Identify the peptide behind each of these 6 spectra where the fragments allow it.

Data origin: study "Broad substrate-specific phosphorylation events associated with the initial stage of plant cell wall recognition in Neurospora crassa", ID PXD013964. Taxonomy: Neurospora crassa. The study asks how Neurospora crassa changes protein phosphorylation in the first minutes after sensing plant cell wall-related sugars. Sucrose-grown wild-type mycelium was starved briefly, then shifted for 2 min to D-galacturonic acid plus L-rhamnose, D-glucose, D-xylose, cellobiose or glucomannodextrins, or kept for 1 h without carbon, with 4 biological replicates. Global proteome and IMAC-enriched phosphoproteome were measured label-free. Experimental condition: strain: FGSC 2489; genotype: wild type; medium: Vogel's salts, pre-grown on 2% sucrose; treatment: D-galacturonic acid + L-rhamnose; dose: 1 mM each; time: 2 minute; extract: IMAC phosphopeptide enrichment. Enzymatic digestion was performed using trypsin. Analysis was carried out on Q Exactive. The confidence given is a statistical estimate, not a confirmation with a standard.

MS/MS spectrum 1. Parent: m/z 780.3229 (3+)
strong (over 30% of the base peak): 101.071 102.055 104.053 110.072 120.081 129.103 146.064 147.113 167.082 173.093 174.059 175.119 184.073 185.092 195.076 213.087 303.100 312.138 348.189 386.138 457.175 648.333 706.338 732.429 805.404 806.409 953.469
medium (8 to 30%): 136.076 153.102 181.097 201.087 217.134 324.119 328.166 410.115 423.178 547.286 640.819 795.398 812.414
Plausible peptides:
1) [+42.0106]-METAEEPMT[+79.9663]PFGTFTAQSNK	0.95
Error: -2.8 ppm | Bond coverage: 8 of 19
Interpreted peaks:
mz,ion
129.103,y1-H2O
386.138,b3-H2O
174.059,b1
102.055,E immonium
146.064,a1
457.175,b4-H2O
303.100,b2
120.081,F immonium
104.053,M immonium
348.189,y3
101.071,Q immonium
953.469,y9
706.338,y13-H3PO4++
648.333,y6
147.113,y1
410.115,int PMT[+79.9663]
547.286,y5
640.819,y12-H3PO4++
795.398,y7

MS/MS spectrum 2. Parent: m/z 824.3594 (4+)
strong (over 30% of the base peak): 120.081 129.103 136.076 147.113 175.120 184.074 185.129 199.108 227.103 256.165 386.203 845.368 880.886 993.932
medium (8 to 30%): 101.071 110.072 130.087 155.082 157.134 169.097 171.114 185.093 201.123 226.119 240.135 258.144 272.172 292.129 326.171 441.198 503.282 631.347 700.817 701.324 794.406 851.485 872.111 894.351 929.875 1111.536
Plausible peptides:
1) RFS[+79.9663]WERPSEQDSSDAPEVDTTYQVEQK	0.50
2) RFSWERPS[+79.9663]EQDSSDAPEVDTTYQVEQK	0.30
3) RFSWERPSEQDS[+79.9663]SDAPEVDTTYQVEQK	0.05
4) none of these	0.15
The peaks do not settle the modification site.
Interpreted peaks under the best match:
mz,ion
845.368,b14-H3PO4++
129.103,y1-H2O
227.103,int PE
120.081,F immonium
136.076,Y immonium
880.886,b15-H3PO4++
199.108,int PE-CO
993.932,b17-H3PO4++
147.113,y1
386.203,y3-H2O
894.351,b14++
794.406,y6
929.875,b15++
130.087,y1-NH3
503.282,y4
701.324,b11-H3PO4++ M+1
169.097,int AP
101.071,Q immonium
441.198,int PEVD
258.144,y2-NH3
700.817,b11-H3PO4++
631.347,y5
185.093,int PS
1111.536,y9
292.129,int YQ
326.171,int PEV

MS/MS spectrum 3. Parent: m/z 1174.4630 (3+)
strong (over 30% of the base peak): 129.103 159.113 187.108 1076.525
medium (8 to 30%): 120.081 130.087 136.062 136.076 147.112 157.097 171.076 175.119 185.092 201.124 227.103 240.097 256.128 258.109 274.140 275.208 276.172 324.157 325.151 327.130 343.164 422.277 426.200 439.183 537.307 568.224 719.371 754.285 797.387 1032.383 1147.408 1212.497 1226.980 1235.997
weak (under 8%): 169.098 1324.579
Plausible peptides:
1) SVSSTSGM[+15.9949]LSPPEDEGEYDDLS[+79.9663]DDDMEDFKK	0.85
2) none of these	0.15
Error: +2.5 ppm | Bond coverage: 7 of 30
Interpreted peaks:
mz,ion
159.113,a2
129.103,y1-H2O
187.108,b2
439.183,int PPED
1235.997,y21-H3PO4++
422.277,y3
274.140,b3
136.076,Y immonium
275.208,y2
537.307,y4
568.224,int PPEDE
147.112,y1
256.128,b3-H2O
276.172,int FK
324.157,int PPE
157.097,int SP-CO
797.387,y6
201.124,int LS
130.087,y1-NH3
185.092,int SP
227.103,int PE
120.081,F immonium
343.164,b4-H2O
169.098,b2-H2O
1324.579,y11-H3PO4

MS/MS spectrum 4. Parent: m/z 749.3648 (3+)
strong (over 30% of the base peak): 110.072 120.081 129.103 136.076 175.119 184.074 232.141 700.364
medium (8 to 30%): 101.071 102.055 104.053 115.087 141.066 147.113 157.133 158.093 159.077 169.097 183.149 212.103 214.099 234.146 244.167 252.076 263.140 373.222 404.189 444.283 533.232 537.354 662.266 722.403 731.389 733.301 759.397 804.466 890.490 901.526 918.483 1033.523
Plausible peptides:
1) S[+79.9663]SHMSSHILPSTPPPPQLPR	0.40
2) SS[+79.9663]HMSSHILPSTPPPPQLPR	0.10
3) SSHMS[+79.9663]SHILPSTPPPPQLPR	0.05
4) none of these	0.45
The peaks do not settle the modification site.
Interpreted peaks under the best match:
mz,ion
110.072,H immonium
175.119,y1
101.071,Q immonium
901.526,y8
804.466,y7
104.053,M immonium
158.093,y1-NH3

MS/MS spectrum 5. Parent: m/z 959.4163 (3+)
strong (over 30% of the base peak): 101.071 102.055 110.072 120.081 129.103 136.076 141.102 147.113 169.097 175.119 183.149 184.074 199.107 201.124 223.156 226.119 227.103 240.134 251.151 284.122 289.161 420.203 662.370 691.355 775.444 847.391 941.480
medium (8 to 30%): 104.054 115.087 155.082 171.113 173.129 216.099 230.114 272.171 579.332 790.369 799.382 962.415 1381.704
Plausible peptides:
1) HINTLT[+79.9663]ITM[+15.9949]SYTQANEDGPSWMNR	0.40
2) HINTLTIT[+79.9663]M[+15.9949]SYTQANEDGPSWMNR	0.15
3) HINTLTITM[+15.9949]SY[+79.9663]TQANEDGPSWMNR	0.15
4) HINT[+79.9663]LTITM[+15.9949]SYTQANEDGPSWMNR	0.10
5) none of these	0.20
The peaks do not settle the modification site.
Interpreted peaks under the best match:
mz,ion
175.119,y1
847.391,y7
110.072,H immonium
136.076,Y immonium
251.151,b2
223.156,a2
101.071,Q immonium
420.203,y3
102.055,E immonium
775.444,b7-H3PO4
289.161,y2
662.370,b6-H3PO4
962.415,y8
579.332,b5
104.054,M immonium
790.369,y6

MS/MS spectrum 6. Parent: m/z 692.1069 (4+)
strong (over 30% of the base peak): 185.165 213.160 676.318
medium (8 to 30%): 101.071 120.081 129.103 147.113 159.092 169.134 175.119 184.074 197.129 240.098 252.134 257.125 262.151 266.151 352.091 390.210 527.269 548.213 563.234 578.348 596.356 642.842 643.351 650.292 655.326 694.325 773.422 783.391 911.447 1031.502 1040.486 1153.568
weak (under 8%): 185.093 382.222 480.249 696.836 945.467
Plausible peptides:
1) VLVPSS[+79.9663]PVKQQIQQLEQQQHQSR	0.70
2) VLVPS[+79.9663]SPVKQQIQQLEQQQHQSR	0.20
The peaks do not settle the modification site.
Interpreted peaks under the best match:
mz,ion
213.160,b2
185.165,a2
527.269,y4
1040.486,y8
911.447,y7
783.391,y6
101.071,Q immonium
175.119,y1
390.210,y3
262.151,y2
655.326,y5
352.091,int PSS[+79.9663]
1153.568,y9
169.134,int VP-CO
257.125,int QQ
548.213,int PSS[+79.9663]PV
197.129,int VP
696.836,y11-NH3++
185.093,int PS